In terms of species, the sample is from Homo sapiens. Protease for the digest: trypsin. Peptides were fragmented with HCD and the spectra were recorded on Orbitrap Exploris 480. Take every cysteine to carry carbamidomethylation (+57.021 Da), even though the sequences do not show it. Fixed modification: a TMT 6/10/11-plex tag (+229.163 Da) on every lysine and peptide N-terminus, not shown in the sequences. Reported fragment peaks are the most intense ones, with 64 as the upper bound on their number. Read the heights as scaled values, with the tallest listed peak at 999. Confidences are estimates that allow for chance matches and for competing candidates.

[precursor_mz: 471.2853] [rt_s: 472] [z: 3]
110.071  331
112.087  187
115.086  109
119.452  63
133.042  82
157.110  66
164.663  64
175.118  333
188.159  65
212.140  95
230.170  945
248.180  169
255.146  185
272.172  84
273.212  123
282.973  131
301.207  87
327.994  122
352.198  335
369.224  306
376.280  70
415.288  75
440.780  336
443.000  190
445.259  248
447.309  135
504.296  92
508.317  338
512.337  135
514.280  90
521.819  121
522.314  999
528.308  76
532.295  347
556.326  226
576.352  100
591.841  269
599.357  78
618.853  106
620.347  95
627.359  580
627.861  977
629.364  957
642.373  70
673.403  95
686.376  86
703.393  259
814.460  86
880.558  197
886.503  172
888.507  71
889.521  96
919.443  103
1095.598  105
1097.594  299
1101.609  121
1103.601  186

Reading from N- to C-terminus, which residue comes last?
It is arginine (R).

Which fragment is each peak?
175.118 y_1 +R, 272.172 y_2 +P, 369.224 y_3 +P, 880.558 y_6 +PGK, 440.780 y_6²⁺, 556.326 y_9²⁺ +GSS, 301.207 b_1 +A, 445.259 b_3 +GS, 532.295 b_4 +S, 686.376 b_6 +PG, 522.314 b_7²⁺ +K, 157.110 y_1-H2O, 255.146 y_2-NH3, 352.198 y_3-NH3, 514.280 b_4-H2O, 273.212 a_1, 504.296 a_4, 512.337 PGK internal, 112.087 imm R-NH3, 230.170 whole tag

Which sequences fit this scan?
AGSSPGKPPR, 99%